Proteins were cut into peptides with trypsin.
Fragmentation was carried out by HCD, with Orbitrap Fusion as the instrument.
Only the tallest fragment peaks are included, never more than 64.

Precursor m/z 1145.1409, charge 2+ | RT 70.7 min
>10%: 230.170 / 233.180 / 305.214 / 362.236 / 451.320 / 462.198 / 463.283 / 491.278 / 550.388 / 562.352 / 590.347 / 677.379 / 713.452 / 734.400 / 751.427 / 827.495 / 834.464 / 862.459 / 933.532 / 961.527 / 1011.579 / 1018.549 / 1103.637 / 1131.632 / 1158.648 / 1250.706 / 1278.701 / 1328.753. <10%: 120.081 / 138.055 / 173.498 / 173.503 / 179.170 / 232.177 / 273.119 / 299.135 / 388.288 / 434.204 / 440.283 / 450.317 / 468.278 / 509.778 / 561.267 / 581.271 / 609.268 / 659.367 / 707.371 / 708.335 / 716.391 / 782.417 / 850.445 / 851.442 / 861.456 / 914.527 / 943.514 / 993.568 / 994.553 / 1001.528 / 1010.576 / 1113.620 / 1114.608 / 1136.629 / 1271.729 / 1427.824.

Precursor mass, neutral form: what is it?
2288.267 Da, i.e. (m/z − 1.00728) × 2.

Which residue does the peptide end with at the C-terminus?
That is lysine (K).

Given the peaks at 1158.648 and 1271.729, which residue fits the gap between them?
The gap is 113.081, which matches leucine or isoleucine (L/I), residue mass 113.084.

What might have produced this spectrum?
(tmtpro)-GEVSGQVGLFPSNYVK(tmtpro)
P(correct): 0.99
Also possible: none close

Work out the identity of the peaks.
y1+ at 451.32 | y2+ at 550.39 | y3+ at 713.45 | y4+ at 827.50 | y5+ at 914.53 | y6+ at 1011.58 | y7+ at 1158.65 | y8+ at 1271.73 | y9+ at 1328.75 | y10+ at 1427.82 | b1+ at 362.24 | b2+ at 491.28 | b3+ at 590.35 | b4+ at 677.38 | b5+ at 734.40 | b6+ at 862.46 | b7+ at 961.53 | b8+ at 1018.55 | b9+ at 1131.63 | b10+ at 1278.70 | y6-H2O+ at 993.57 | y6-NH3+ at 994.55 | b4-H2O+ at 659.37 | b5-H2O+ at 716.39 | b7-H2O+ at 943.51 | b8-NH3+ at 1001.53 | b9-H2O+ at 1113.62 | b9-NH3+ at 1114.61 | a2+ at 463.28 | a3+ at 562.35 | a6+ at 834.46 | a7+ at 933.53 | a9+ at 1103.64 | a10+ at 1250.71 | parent-NH3++ at 1136.63 | int(SGQ) at 273.12 | int(PSN) at 299.14 | int(PSNY) at 462.20 | int(PSNYV) at 561.27 | Imm-F at 120.08 | tag ion at 305.21

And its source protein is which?
Intersectin-1 (Itsn1, Q9WVE9), residues 1187 to 1202.